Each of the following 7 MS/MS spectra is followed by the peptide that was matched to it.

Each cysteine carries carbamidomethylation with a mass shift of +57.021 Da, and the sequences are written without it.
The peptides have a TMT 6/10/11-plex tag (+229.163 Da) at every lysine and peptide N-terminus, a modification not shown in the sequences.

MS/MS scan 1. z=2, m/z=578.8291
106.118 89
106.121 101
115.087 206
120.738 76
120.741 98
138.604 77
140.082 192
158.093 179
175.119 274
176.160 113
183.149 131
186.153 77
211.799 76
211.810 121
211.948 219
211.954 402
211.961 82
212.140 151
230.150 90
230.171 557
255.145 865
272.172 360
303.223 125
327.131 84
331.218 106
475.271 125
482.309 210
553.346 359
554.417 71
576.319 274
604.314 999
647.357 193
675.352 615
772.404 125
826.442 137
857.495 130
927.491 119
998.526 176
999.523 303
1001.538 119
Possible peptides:
* TSGEAPLPR (confidence 0.99)
Backbone bonds with an ion: 7 of 8 | Protein: Host cell factor (Hcf, Q9V4C8) | Taxon: Drosophila melanogaster
Peak identities: b4 = 604.314, y2-NH3 = 255.145, b5 = 675.352, tag ion = 230.171, y2 = 272.172, y5 = 553.346, y1 = 175.119, a4 = 576.319, y4 = 482.309, a5 = 647.357, y1-NH3 = 158.093, y8 = 826.442, a1 = 303.223, b3 = 475.271, b6 = 772.404, b1 = 331.218

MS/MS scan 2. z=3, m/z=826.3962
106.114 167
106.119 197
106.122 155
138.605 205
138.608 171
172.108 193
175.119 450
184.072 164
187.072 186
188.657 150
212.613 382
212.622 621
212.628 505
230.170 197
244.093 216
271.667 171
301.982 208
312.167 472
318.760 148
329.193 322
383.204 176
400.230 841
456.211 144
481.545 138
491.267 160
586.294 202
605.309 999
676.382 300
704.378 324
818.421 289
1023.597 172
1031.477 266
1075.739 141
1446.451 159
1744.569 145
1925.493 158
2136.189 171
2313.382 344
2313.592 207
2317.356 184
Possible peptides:
* SSSNVNSQVGEGAGSSVDADAPGR (confidence 0.90)
Backbone bonds with an ion: 9 of 23 | Protein: Proteasomal ubiquitin receptor ADRM1 homolog (Rpn13, Q7K2G1) | Taxon: Drosophila melanogaster
Peak identities: b4 = 605.309, y4 = 400.230, y3-NH3 = 312.167, y1 = 175.119, b5 = 704.378, y3 = 329.193, a5 = 676.382, b6 = 818.421, y11 = 1031.477, internal-GEG = 244.093, y6 = 586.294, tag ion = 230.170, internal-GE = 187.072, y4-NH3 = 383.204, b3 = 491.267

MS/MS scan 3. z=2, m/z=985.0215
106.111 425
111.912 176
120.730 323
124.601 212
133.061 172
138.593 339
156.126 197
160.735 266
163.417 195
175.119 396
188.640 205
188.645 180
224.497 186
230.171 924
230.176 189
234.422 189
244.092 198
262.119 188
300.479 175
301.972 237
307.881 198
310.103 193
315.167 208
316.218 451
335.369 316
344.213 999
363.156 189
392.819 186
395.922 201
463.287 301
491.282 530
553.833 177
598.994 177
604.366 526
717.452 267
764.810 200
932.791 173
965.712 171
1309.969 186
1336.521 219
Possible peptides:
* NFILDQTNVYASAQR (confidence 0.90)
Backbone bonds with an ion: 5 of 14
Peak identities: b1 = 344.213, tag ion = 230.171, b2 = 491.282, b3 = 604.366, a1 = 316.218, y1 = 175.119, a2 = 463.287, b4 = 717.452, internal-TNV = 315.167

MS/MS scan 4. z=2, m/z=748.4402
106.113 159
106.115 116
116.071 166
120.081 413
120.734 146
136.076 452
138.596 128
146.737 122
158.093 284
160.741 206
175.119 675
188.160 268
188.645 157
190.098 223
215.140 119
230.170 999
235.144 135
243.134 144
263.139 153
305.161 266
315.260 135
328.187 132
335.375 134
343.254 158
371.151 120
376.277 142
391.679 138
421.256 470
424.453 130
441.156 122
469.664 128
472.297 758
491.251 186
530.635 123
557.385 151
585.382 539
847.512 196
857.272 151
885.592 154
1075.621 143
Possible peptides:
* LEIYVLDVFR (confidence 0.99)
Backbone bonds with an ion: 6 of 9
Peak identities: tag ion = 230.170, b2 = 472.297, y1 = 175.119, b3 = 585.382, y3 = 421.256, Imm-Y = 136.076, Imm-F = 120.081, y1-NH3 = 158.093, y2-NH3 = 305.161, b5 = 847.512, internal-YVLD = 491.251, b1 = 343.254, internal-YV = 263.139, a3 = 557.385, internal-EI = 243.134, b7 = 1075.621, internal-YV-CO = 235.144, a1 = 315.260, internal-VLD = 328.187, internal-EI-CO = 215.140

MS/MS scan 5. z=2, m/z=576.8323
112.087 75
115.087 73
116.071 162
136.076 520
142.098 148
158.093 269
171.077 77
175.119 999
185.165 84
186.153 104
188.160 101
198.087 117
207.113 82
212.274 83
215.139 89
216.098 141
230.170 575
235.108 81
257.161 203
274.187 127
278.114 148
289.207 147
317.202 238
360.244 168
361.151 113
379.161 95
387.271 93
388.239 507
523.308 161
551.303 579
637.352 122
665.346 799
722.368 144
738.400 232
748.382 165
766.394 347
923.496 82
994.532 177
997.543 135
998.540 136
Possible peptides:
* SAYNTLVR (confidence 0.99)
Backbone bonds with an ion: 7 of 7 | Protein: TIM2 protein (timeout, Q9NAX2) | Taxon: Drosophila melanogaster
Peak identities: y1 = 175.119, b4 = 665.346, b3 = 551.303, tag ion = 230.170, Imm-Y = 136.076, b2 = 388.239, b5 = 766.394, y1-NH3 = 158.093, b1 = 317.202, a5 = 738.400, y2-NH3 = 257.161, a2 = 360.244, b5-H2O = 748.382, a3 = 523.308, internal-YN = 278.114, a1 = 289.207, internal-NT = 216.098, y2 = 274.187, a4 = 637.352, internal-NT-H2O = 198.087, internal-YNT-H2O = 361.151, internal-YNT = 379.161, y3 = 387.271, internal-TL = 215.139, internal-AY-CO = 207.113, internal-AY = 235.108, Imm-R-NH3 = 112.087

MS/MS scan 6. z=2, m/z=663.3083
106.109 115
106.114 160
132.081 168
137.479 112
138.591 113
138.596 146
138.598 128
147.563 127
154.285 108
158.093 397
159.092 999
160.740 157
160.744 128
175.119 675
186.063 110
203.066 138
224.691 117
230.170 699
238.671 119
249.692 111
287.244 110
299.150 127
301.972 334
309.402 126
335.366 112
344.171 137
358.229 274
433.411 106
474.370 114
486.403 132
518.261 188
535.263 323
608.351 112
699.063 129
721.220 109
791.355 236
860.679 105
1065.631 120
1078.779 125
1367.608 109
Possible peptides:
* QCASDSSWR (confidence 0.95)
Backbone bonds with an ion: 4 of 8 | Protein: Serine/threonine-protein phosphatase PP2A 65 kDa regulatory subunit (Pp2A-29B, P36179) | Taxon: Drosophila melanogaster
Peak identities: Imm-W = 159.092, tag ion = 230.170, y1 = 175.119, y1-NH3 = 158.093, y4 = 535.263, b1 = 358.229, b5 = 791.355, b2 = 518.261, internal-SD = 203.066, y2-NH3 = 344.171

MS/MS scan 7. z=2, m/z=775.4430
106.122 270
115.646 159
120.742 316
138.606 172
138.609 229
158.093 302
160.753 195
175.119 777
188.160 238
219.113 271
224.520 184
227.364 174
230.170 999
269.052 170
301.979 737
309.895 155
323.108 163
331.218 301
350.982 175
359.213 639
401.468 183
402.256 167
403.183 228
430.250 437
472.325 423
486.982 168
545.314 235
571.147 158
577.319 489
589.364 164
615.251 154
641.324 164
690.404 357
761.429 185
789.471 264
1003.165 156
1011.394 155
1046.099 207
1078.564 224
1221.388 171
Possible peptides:
* EAFLVSSDLALR (confidence 0.99)
Backbone bonds with an ion: 7 of 11 | Protein: Origin recognition complex subunit 2 (Orc2, Q24168) | Taxon: Drosophila melanogaster
Peak identities: tag ion = 230.170, y1 = 175.119, b1 = 359.213, b3 = 577.319, b2 = 430.250, y4 = 472.325, b4 = 690.404, y1-NH3 = 158.093, a1 = 331.218, internal-AF = 219.113, b5 = 789.471, internal-SSDL = 403.183, b8 = 1078.564, a2 = 402.256

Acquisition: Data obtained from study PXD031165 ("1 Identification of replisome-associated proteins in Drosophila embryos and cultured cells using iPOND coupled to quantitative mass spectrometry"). The origin of the sample is Drosophila melanogaster. Experimental condition: material: whole embryos; time: 3-5 h after egg laying (post-MZT); extract: iPOND streptavidin pull-down of EdU-labelled nascent chromatin; multiplexed conditions: EdU pulse and thymidine chase replicates. The proteins were cleaved with trypsin. These are HCD spectra.